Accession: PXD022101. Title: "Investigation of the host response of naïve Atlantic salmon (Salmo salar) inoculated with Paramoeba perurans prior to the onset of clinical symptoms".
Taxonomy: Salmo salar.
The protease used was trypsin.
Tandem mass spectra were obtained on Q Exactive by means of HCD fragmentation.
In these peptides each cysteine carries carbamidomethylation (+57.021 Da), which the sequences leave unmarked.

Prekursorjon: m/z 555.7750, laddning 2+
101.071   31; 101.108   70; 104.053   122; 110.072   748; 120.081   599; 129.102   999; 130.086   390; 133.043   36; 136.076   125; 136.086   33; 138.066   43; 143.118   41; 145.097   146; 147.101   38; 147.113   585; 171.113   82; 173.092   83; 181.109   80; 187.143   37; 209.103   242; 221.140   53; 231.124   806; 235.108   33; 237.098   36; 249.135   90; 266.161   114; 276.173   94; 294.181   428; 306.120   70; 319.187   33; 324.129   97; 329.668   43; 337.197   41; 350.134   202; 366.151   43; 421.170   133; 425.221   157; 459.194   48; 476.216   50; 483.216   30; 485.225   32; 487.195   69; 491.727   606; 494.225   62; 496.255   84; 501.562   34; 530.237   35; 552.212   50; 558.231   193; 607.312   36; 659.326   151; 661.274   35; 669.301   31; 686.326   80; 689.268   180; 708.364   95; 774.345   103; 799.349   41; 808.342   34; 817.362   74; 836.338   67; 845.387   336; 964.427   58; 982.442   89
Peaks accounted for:
- a1, 101.108
- Imm-M, 104.053
- Imm-H, 110.072
- Imm-F, 120.081
- y1-H2O, 129.102
- y1-NH3, 130.086
- Imm-Y, 136.076
- y1, 147.113
- HA-CO internal, 181.109
- HA internal, 209.103
- YA internal, 235.108
- b2-NH3, 249.135
- b2, 266.161
- y2, 294.181
- b3-H2O, 319.187
- HAD internal, 324.129
- b3, 337.197
- ADY internal, 350.134
- ADYA internal, 421.170
- y3, 425.221
- y8-NH3++, 483.216
- HADY internal, 487.195
- y8++, 491.727
- y4, 496.255
- y5, 659.326
- b6-NH3, 669.301
- b6, 686.326
- y6, 774.345
- b7-H2O, 799.349
- b7, 817.362
- y7, 845.387
- b8, 964.427
- y8, 982.442
Possible identities:
* KHADYAMFK	99%
Molecular formula: C51H75N13O13S
Calculated mass: 1109.5328 Da
Backbone bonds with an ion: 8 of 8
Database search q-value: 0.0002